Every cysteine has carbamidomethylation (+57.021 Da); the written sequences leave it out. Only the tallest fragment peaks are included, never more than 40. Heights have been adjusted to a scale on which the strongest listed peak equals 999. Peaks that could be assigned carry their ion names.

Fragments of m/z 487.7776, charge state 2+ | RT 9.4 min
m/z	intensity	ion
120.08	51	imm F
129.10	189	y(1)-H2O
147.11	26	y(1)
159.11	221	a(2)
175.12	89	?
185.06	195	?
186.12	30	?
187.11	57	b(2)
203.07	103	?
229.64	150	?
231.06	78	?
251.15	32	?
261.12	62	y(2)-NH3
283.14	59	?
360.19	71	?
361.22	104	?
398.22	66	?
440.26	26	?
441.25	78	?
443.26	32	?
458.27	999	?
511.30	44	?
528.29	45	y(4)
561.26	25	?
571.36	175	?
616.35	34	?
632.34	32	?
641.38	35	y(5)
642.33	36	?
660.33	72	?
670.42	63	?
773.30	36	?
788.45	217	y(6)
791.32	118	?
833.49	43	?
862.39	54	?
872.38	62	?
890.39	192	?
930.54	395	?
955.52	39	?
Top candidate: SVFLHLMK 90%
Formula: C46H75N11O10S
Calculated mass: 973.5419 Da
Explained intensity: 20%
Backbone bonds with an ion: 4 of 7
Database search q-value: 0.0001
Observed mass: 973.541 Da

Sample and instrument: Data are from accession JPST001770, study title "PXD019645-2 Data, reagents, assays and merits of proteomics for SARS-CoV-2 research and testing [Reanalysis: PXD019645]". Peptides were produced with trypsin as the protease. Which instrument? Orbitrap Fusion Lumos.